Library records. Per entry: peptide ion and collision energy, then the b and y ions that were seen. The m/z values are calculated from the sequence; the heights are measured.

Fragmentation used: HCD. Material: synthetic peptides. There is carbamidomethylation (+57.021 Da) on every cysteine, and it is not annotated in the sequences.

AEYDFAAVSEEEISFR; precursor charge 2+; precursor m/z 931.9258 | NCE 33
175.119 [65] y1+
201.087 [34] b2+
780.389 [25] y6+
909.431 [25] y7+
996.463 [96] y8+
1095.532 [84] y9+
1166.569 [100] y10+
1237.606 [96] y11+
1384.674 [28] y12+

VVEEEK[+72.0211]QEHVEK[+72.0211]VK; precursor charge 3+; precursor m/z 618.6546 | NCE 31
147.113 [78] y1+
199.144 [65] b2+
246.181 [26] y2+
328.187 [4] b3+
446.297 [29] y3+
457.229 [13] b4+
522.248 [6] b8++
534.788 [4] y8++
575.340 [73] y4+
586.272 [20] b5+
634.846 [20] y9++
674.408 [22] y5+
699.367 [36] y10++
763.888 [44] y11++
804.891 [3] b12++
811.467 [9] y6+
828.410 [100] y12++
877.944 [30] y13++
940.510 [9] y7+
1068.568 [13] y8+
1268.684 [8] y9+
1397.727 [10] y10+

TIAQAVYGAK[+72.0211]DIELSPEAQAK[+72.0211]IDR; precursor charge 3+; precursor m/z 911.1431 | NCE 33
175.119 [15] y1+
215.139 [16] b2+
286.176 [5] b3+
290.146 [6] y2+
403.230 [7] y3+
414.235 [5] b4+
485.272 [11] b5+
550.291 [16] y9++
584.340 [8] b6+
593.807 [4] y10++
603.346 [8] y4+
674.383 [12] y5+
747.404 [4] b7+
802.442 [11] y6+
804.425 [3] b8+
873.479 [23] y7+
875.462 [6] b9+
1002.521 [11] y8+
1075.578 [3] b10+
1099.574 [100] y9+
1186.606 [49] y10+
1190.605 [8] b11+
1299.690 [18] y11+
1428.733 [11] y12+
1432.732 [2] b13+
1656.844 [2] y14+

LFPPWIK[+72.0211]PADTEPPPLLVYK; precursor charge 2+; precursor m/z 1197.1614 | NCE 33
310.176 [33] y2+
409.245 [20] y3+
829.518 [22] y7+
926.571 [100] y8+
1067.085 [39] y18++
1439.778 [69] y13+

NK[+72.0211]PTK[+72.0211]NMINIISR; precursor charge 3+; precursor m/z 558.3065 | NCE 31
175.119 [41] y1+
188.121 [1] y3++
257.137 [1] b4++
262.151 [16] y2+
315.166 [50] b2+
357.195 [9] b5++
375.235 [25] y3+
412.219 [2] b3+
414.217 [23] b6++
479.737 [3] b7++
480.768 [1] y8++
488.319 [21] y4+
513.267 [28] b4+
536.279 [2] b8++
593.300 [3] b9++
602.362 [100] y5+
679.877 [3] y11++
713.383 [9] b5+
715.446 [35] y6+
827.426 [32] b6+
846.487 [4] y7+
958.466 [10] b7+
960.530 [7] y8+
1071.550 [1] b8+
1160.646 [1] y9+
1185.593 [1] b9+

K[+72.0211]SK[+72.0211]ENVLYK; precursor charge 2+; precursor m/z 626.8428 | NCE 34
147.113 [53] y1+
288.155 [25] b2+
310.176 [85] y2+
415.716 [5] b6++
423.260 [41] y3+
483.269 [7] y7++
488.271 [20] b3+
522.329 [11] y4+
617.314 [14] b4+
636.372 [24] y5+
765.414 [42] y6+
830.425 [29] b6+
943.509 [21] b7+
965.530 [63] y7+
1052.562 [100] y8+

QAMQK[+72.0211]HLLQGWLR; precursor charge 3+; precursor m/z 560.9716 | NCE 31
175.119 [63] y1+
200.103 [20] b2+
237.645 [2] y3++
288.203 [18] y2+
331.143 [13] b3+
398.692 [1] b6++
459.202 [2] b4+
474.282 [19] y3+
511.798 [52] y8++
531.304 [80] y4+
611.856 [39] y9++
659.362 [80] y5+
675.886 [6] y10++
741.406 [44] y11++
772.446 [100] y6+
776.924 [32] y12++
885.531 [50] y7+
1022.589 [25] y8+
1222.705 [1] y9+

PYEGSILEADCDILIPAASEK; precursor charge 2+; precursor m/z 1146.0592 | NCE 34
147.113 [5] y1+
261.123 [18] b2+
363.187 [14] y3+
390.166 [15] b3+
434.225 [8] y4+
447.187 [9] b4+
505.262 [4] y5+
534.219 [10] b5+
602.314 [100] y6+
715.398 [10] y7+
760.388 [4] b7+

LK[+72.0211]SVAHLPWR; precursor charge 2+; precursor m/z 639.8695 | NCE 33
175.119 [22] y1+
314.207 [24] b2+
354.701 [2] y5++
354.706 [2] b6++
361.198 [2] y2+
390.219 [6] y6++
401.239 [18] b3+
439.753 [2] y7++
458.251 [39] y3+
483.269 [12] y8++
500.308 [3] b4+
571.335 [21] y4+
571.345 [21] b5+
583.327 [24] y9++
708.394 [37] y5+
708.404 [37] b6+
779.431 [48] y6+
821.488 [8] b7+
878.500 [18] y7+
965.532 [100] y8+
1165.648 [7] y9+

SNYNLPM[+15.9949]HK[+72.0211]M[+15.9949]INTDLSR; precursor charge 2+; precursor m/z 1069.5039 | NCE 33
175.119 [100] y1+
202.082 [78] b2+
262.151 [16] y2+
365.146 [57] b3+
375.235 [93] y3+
479.188 [74] b4+
490.262 [17] y4+
591.310 [19] y5+
592.273 [52] b5+
651.827 [35] y10++
705.353 [39] y6+
773.871 [39] y12++
818.437 [39] y7+
830.413 [8] y13++
965.472 [25] y8+
1165.588 [24] y9+
1302.647 [18] y10+
1546.735 [28] y12+

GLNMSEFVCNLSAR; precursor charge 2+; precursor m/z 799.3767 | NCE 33
171.113 [58] b2+
175.119 [100] y1+
246.156 [12] y2+
285.156 [84] b3+
333.188 [39] y3+
446.272 [11] y4+
560.315 [11] y5+
720.346 [37] y6+
770.866 [14] y13++
819.414 [39] y7+
966.483 [44] y8+
1095.525 [19] y9+
1182.557 [43] y10+

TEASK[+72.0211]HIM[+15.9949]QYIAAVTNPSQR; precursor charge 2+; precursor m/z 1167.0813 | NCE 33
175.119 [59] y1+
302.135 [33] b3+
487.262 [100] y4+
601.305 [33] y5+
702.353 [63] y6+
726.342 [99] b6+
839.426 [82] b7+
872.458 [54] y8+
943.496 [77] y9+
1056.580 [56] y10+
1347.702 [25] y12+

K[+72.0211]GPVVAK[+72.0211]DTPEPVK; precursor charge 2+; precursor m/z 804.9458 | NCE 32
147.113 [26] y1+
246.181 [3] y2+
258.145 [37] b2+
343.234 [47] y3+
355.198 [13] b3+
454.266 [44] b4+
470.261 [1] b8++
553.334 [21] b5+
569.329 [38] y5+
578.316 [5] y10++
624.372 [12] b6+
633.832 [1] b11++
670.377 [35] y6+
676.377 [26] y12++
704.888 [7] y13++
785.404 [30] y7+
824.488 [6] b7+
939.515 [1] b8+
985.520 [38] y8+
1040.562 [4] b9+
1056.557 [100] y9+
1137.615 [4] b10+
1155.626 [79] y10+
1254.694 [10] y11+
1266.658 [4] b11+
1351.747 [22] y12+
1408.768 [15] y13+
1462.779 [1] b13+

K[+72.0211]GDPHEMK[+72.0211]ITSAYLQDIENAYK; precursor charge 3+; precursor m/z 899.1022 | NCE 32
147.113 [55] y1+
258.145 [91] b2+
310.176 [11] y2+
368.667 [8] b6++
373.172 [30] b3+
381.213 [19] y3+
470.225 [9] b4+
495.256 [6] y4+
534.245 [91] b8++
590.787 [44] b9++
607.283 [13] b5+
624.299 [35] y5+
641.311 [20] b10++
720.345 [55] b12++
736.326 [4] b6+
737.383 [21] y6+
852.410 [36] y7+
867.367 [23] b7+
922.448 [14] b15++
979.962 [9] b16++
980.468 [100] y8+
980.490 [100] y16++
1067.483 [27] b8+
1093.552 [29] y9+
1180.567 [41] b9+
1256.616 [50] y10+
1515.733 [8] y13+
1715.831 [15] b14+